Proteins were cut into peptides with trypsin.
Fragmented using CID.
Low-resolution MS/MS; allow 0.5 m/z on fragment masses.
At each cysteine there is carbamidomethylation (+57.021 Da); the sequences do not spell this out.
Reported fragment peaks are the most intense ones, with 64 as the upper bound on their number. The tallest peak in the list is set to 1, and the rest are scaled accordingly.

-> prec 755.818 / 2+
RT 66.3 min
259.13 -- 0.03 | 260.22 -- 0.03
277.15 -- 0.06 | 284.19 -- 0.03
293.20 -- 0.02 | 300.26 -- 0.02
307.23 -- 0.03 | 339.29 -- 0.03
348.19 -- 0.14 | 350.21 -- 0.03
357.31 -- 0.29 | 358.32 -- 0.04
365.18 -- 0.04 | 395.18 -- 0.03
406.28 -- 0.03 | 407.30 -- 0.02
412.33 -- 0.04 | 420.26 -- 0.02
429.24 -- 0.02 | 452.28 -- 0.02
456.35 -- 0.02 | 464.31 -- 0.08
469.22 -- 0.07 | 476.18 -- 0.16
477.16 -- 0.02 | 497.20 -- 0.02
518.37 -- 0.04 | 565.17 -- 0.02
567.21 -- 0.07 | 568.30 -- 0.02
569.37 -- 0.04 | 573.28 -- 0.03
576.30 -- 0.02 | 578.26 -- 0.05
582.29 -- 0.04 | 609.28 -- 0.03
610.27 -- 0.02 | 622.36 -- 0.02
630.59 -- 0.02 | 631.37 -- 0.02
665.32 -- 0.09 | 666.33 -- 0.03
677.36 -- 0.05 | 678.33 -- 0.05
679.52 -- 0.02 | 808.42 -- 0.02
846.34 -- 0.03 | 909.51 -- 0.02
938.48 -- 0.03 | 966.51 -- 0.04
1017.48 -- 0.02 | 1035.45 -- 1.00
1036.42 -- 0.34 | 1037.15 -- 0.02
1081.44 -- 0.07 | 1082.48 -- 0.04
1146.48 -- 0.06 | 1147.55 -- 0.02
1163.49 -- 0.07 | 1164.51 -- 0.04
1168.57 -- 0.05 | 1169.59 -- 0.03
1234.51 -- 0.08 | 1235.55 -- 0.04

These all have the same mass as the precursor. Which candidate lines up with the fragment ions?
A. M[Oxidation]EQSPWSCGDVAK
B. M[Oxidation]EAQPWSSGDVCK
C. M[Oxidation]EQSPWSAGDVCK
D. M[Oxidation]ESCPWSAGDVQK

The answer is B. How many b and y ions match? 2 for A, 16 for B, 5 for C and 3 for D.

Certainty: very strong, 99%
Fragment assignments: y2 at 307.23; y3 at 406.28; y5 at 578.26; y6 at 665.32; y8 at 938.48; y9 at 1035.45; y9^2 at 518.37; y10 at 1163.49; y10^2 at 582.29; y11 at 1234.51; b2 at 277.15; b3 at 348.19; b4 at 476.18; b5 at 573.28; b7 at 846.34; y9-H2O at 1017.48; y10-NH3 at 1146.48; b2-H2O at 259.13; b4 isotope at 477.16; y6 isotope at 666.33; y9 isotope at 1036.42; y10-NH3 isotope at 1147.55; y10 isotope at 1164.51; y11 isotope at 1235.55